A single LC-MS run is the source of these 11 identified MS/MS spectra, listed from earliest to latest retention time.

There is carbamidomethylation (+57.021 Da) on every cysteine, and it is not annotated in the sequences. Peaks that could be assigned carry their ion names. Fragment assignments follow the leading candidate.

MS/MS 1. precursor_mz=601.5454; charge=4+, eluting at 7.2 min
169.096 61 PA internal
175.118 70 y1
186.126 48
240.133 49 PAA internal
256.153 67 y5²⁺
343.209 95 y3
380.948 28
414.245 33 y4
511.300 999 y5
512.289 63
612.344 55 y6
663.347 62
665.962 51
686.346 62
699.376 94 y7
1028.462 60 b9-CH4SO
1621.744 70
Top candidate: REDKM(ox)DVDSKPAASSASTPAPAR
Confidence: high
Elemental formula: C97H163N31O38S
Theoretical neutral mass: 2402.1496 Da

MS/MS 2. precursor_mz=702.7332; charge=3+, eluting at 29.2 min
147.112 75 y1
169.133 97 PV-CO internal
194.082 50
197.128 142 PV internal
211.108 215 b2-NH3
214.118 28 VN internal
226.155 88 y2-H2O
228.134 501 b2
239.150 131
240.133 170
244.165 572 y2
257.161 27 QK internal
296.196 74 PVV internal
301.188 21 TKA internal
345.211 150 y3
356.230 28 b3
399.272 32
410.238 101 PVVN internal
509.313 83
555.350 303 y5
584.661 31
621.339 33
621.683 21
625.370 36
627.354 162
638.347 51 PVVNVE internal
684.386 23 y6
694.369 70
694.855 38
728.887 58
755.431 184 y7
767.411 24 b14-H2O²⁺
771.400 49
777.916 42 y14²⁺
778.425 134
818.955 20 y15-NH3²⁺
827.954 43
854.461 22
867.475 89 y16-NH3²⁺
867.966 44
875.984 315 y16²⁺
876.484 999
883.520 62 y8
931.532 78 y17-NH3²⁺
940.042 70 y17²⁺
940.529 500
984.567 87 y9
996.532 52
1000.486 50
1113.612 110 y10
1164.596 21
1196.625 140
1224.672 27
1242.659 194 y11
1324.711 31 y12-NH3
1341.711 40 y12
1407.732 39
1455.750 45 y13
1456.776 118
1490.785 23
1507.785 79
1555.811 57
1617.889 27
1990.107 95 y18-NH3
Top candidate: VQKPVVNVEETKAEPITPK
Confidence: very high
Elemental formula: C94H160N24O30
Theoretical neutral mass: 2105.1732 Da

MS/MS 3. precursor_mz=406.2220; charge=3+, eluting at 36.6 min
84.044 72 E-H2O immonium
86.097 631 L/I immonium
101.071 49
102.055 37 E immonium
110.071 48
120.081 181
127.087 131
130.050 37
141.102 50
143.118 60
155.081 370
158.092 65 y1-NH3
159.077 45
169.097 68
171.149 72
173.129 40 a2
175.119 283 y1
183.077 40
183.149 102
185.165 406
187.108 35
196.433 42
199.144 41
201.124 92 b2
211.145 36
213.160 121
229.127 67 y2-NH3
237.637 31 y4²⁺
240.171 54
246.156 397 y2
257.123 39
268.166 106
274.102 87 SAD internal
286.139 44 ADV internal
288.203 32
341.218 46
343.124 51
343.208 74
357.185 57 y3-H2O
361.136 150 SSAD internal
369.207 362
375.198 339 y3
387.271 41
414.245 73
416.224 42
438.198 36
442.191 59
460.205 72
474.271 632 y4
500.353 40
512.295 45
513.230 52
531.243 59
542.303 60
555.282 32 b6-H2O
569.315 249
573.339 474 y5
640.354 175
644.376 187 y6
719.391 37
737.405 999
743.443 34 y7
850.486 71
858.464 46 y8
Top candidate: ISSADVAVVEAR
Confidence: very high
Elemental formula: C51H89N15O19
Theoretical neutral mass: 1215.6459 Da
Another precursor seems to contribute: VLGPLPAGSLHR (3+), giving 213.160 is b2 | 512.295 is y4 | 569.315 is y5 | 640.354 is y6 | 737.405 is y7 | 850.486 is y8

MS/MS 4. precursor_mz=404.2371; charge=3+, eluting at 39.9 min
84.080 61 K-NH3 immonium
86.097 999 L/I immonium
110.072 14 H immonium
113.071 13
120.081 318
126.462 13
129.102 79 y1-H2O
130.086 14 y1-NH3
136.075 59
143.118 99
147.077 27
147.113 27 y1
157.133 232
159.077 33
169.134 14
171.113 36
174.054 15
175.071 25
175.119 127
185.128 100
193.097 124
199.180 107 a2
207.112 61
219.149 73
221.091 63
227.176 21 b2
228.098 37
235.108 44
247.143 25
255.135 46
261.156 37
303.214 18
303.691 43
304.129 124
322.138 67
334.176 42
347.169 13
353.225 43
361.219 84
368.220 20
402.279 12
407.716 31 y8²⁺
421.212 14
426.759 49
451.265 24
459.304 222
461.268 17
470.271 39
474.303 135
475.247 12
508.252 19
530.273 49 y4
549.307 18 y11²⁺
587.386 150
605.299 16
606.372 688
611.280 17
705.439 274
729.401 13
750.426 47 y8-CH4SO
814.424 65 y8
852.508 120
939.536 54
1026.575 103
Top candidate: LLGLGGAVVM(ox)HK
Confidence: high
Elemental formula: C54H95N15O14S
Theoretical neutral mass: 1209.6904 Da

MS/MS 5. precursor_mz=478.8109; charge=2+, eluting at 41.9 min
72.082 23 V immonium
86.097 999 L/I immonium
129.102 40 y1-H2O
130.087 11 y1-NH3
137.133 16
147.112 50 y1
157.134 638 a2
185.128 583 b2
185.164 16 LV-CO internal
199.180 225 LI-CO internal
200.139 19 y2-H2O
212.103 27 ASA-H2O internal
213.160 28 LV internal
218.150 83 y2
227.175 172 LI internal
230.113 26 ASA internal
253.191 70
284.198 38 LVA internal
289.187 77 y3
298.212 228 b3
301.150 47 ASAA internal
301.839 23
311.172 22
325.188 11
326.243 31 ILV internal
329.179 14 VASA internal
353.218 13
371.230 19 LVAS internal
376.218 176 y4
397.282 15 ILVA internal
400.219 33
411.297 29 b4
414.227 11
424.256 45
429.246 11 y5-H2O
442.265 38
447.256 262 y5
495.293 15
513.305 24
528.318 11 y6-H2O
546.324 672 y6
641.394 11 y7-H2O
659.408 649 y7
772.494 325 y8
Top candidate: ALILVASAAK
Confidence: very high
Elemental formula: C44H81N11O12
Theoretical neutral mass: 955.6066 Da

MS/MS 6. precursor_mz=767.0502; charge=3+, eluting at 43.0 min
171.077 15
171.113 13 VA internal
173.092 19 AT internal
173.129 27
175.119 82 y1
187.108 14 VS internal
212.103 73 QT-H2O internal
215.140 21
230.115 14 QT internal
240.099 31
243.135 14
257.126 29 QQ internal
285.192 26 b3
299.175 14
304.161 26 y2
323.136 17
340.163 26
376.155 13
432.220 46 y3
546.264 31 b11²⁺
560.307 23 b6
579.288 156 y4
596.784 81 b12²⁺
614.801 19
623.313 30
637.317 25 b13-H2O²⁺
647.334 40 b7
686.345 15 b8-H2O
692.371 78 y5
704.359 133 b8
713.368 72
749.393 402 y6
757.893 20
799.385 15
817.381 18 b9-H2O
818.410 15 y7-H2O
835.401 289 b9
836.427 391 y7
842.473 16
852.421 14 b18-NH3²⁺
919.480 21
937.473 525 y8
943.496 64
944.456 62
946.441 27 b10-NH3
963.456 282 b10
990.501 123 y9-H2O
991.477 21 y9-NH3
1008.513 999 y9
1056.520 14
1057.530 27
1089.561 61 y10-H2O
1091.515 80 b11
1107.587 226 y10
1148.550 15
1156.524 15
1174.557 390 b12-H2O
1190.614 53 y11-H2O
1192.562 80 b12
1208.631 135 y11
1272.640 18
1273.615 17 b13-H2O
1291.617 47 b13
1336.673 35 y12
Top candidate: KGVSSTSGMQQTVATSGLFQER
Confidence: very high
Elemental formula: C95H159N29O35S
Theoretical neutral mass: 2298.1274 Da

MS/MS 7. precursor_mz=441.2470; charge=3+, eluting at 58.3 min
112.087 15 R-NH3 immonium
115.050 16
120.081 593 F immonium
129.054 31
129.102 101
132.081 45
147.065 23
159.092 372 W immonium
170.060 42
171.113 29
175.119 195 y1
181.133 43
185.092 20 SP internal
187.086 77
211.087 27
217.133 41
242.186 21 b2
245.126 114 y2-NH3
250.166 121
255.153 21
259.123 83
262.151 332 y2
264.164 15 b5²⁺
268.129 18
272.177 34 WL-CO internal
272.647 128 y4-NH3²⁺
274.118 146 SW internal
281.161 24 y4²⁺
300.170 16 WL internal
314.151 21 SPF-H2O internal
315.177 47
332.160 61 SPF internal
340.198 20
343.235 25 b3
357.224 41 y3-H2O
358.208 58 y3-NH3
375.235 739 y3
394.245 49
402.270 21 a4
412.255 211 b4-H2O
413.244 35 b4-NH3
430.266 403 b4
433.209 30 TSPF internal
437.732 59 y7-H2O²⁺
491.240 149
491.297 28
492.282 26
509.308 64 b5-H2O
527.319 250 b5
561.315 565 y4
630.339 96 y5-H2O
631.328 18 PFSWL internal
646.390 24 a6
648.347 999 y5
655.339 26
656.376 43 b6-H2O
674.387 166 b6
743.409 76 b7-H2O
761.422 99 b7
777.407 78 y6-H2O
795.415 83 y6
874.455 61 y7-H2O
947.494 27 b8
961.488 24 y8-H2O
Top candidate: KLTSPFSWLSR
Confidence: very high
Elemental formula: C62H96N16O16
Theoretical neutral mass: 1320.7190 Da

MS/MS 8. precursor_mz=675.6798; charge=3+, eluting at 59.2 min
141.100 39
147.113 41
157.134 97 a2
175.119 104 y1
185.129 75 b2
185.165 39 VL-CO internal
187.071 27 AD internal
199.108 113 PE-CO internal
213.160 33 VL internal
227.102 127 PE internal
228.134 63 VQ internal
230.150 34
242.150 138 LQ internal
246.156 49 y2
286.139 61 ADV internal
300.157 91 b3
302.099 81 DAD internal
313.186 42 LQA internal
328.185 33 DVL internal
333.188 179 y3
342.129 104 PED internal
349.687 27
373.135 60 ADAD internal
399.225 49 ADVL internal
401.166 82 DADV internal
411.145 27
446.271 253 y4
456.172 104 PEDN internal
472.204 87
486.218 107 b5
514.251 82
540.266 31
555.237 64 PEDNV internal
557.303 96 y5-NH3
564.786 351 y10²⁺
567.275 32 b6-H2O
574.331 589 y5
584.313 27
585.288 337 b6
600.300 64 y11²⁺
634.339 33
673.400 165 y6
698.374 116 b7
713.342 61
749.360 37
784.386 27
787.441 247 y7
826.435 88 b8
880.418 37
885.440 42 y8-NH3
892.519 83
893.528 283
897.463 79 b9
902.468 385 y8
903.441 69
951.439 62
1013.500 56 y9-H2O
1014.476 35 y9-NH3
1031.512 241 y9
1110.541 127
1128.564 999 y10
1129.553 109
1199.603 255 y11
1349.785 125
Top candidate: LADADVLQAPEDNVQLSAR
Confidence: very high
Elemental formula: C85H141N25O32
Theoretical neutral mass: 2024.0174 Da

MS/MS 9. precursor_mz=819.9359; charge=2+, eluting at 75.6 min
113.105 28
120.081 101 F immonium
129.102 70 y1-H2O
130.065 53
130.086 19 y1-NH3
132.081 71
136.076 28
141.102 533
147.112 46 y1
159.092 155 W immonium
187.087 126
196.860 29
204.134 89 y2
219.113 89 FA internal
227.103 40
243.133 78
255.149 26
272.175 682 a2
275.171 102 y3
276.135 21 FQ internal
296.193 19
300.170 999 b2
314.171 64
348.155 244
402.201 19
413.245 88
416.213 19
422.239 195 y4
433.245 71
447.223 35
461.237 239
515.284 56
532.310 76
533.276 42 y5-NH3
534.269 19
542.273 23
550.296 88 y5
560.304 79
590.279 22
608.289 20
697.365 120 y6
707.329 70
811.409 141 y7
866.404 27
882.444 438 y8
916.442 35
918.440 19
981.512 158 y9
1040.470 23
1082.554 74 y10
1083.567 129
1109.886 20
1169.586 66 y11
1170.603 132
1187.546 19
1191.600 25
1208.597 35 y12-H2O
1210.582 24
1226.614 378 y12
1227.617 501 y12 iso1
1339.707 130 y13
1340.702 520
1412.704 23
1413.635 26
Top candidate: IWIGSTVANFQFAGK
Confidence: very high
Elemental formula: C78H115N19O20
Theoretical neutral mass: 1637.8566 Da

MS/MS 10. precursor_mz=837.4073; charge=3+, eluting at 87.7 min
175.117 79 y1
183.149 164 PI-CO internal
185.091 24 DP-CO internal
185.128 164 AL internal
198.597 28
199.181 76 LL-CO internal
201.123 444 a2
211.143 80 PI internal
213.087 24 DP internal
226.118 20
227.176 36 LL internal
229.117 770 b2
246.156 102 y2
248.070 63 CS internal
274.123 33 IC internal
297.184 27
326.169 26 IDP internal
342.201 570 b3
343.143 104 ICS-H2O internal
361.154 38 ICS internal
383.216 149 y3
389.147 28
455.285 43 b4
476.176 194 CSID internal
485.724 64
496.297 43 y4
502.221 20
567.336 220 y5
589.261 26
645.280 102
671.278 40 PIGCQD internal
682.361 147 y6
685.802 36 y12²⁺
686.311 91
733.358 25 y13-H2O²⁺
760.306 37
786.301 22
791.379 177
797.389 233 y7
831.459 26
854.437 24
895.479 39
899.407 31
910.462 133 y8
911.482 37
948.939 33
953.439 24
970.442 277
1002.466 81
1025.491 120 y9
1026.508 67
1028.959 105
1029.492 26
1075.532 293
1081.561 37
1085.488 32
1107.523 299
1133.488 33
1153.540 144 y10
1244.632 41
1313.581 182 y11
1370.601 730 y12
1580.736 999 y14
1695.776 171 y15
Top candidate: DLLICSIDPIGCQDIDDALHAR
Confidence: very high
Elemental formula: C105H172N30O37S2
Theoretical neutral mass: 2509.1941 Da

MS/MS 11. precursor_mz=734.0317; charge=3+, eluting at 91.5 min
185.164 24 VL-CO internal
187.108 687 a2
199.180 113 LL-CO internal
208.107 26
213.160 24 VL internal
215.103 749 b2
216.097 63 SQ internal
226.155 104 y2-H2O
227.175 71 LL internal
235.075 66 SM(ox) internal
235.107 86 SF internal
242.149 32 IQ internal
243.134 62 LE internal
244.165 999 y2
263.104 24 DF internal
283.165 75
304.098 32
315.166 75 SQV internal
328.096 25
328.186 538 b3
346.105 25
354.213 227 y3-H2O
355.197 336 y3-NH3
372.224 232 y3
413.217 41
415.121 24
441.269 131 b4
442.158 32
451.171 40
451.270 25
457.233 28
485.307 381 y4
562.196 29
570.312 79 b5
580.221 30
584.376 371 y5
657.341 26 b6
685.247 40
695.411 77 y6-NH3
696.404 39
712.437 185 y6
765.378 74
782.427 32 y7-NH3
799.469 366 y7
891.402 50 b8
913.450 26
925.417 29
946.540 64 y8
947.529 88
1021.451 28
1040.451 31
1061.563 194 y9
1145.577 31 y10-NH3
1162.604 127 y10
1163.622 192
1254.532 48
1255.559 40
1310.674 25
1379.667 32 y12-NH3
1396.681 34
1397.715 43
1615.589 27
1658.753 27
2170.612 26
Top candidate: DVLLESM(ox)SFTDFSQVIQPK
Confidence: very high
Elemental formula: C98H154N22O33S
Theoretical neutral mass: 2199.0769 Da

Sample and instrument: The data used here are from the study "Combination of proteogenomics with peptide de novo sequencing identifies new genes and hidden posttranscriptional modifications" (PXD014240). The sample was prepared from Sordaria macrospora. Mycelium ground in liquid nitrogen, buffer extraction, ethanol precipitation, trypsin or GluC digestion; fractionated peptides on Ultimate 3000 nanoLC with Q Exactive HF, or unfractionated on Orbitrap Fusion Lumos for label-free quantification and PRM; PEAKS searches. Recorded for this sample: strain: R19027 (wild type); genotype: wild type; genome: PRJNA391581; material: mycelium; time: 7 days; medium: BMM liquid medium; method: trypsin digestion, pH 8. Enzymatic digestion was performed using trypsin.